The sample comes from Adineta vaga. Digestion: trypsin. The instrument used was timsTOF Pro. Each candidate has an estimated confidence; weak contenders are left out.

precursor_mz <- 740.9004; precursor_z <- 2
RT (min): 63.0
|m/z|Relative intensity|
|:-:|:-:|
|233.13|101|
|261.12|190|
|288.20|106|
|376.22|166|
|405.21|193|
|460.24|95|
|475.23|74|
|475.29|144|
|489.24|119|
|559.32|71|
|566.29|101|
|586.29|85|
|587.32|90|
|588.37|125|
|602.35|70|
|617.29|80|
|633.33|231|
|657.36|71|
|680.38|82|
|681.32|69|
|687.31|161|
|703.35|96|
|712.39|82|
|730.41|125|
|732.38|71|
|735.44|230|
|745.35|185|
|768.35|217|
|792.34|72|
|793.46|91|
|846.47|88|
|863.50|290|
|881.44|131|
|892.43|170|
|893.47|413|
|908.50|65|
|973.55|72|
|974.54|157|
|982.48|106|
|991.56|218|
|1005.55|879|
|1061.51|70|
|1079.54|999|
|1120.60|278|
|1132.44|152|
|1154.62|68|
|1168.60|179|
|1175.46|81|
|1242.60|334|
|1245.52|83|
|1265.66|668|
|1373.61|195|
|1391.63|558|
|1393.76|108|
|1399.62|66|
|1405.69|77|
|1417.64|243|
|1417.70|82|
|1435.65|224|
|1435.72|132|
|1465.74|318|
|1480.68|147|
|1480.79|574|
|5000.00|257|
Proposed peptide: SKPYPDIFLAAMK (confidence 99%)
Precursor mass error: +4.5 ppm; Neutral mass: 1479.786 Da
Assignments: {"633.33": "y11++", "680.38": "y6", "732.38": "parent-NH3++", "793.46": "y7", "908.50": "y8", "1005.55": "y9", "1168.60": "y10", "1265.66": "y11", "1393.76": "y12", "1480.79": "parent"}